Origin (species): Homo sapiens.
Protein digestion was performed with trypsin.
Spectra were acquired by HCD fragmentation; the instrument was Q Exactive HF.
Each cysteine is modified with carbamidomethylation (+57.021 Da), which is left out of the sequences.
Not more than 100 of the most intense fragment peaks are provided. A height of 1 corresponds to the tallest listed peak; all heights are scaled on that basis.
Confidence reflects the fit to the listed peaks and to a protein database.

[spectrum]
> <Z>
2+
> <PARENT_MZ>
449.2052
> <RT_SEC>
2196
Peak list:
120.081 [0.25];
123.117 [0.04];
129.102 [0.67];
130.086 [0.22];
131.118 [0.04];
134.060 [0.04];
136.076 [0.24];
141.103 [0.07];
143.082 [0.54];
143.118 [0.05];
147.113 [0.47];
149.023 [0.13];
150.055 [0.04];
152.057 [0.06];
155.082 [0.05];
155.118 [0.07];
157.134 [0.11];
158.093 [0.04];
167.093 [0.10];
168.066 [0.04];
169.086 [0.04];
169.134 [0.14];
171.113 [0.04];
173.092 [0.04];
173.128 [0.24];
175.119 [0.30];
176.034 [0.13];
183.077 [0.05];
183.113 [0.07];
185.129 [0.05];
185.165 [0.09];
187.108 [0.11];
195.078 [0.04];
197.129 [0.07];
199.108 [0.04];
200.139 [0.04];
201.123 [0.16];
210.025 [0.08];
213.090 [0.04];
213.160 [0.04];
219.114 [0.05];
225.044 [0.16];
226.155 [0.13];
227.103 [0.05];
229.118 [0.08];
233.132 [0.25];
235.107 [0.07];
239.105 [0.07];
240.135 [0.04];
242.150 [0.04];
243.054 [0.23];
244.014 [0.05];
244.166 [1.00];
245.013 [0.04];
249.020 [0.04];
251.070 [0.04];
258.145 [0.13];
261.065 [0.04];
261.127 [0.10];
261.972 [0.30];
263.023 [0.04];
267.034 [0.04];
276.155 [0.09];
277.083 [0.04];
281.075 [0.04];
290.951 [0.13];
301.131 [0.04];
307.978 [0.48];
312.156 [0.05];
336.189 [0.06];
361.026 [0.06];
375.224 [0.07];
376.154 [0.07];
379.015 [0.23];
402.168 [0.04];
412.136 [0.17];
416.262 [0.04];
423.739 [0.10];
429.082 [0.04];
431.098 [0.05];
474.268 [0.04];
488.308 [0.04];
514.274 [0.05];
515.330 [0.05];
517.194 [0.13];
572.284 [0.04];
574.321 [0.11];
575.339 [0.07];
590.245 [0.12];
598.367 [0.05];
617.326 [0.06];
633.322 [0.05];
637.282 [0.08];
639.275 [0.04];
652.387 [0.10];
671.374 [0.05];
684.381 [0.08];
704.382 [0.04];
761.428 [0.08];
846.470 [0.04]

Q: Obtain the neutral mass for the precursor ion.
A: Neutral mass = 2 × (m/z − 1.00728) = 896.396 Da.

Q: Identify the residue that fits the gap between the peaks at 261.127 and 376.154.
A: Peak-to-peak difference 115.027; matches aspartate (D), residue mass 115.027.

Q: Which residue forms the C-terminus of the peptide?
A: Lysine, written K.

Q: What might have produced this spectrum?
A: M(+15.99)LDYDPK
Confidence in the match: probable, 90%

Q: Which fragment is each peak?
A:
129.102: y1-H2O
130.086: y1-NH3
136.076: immonium Y
147.113: y1
197.129: b2-CH4SO
226.155: y2-H2O
233.132: a2
244.166: y2
261.127: b2
312.156: b3-CH4SO
376.154: b3
590.245: b5-CH4SO
637.282: y5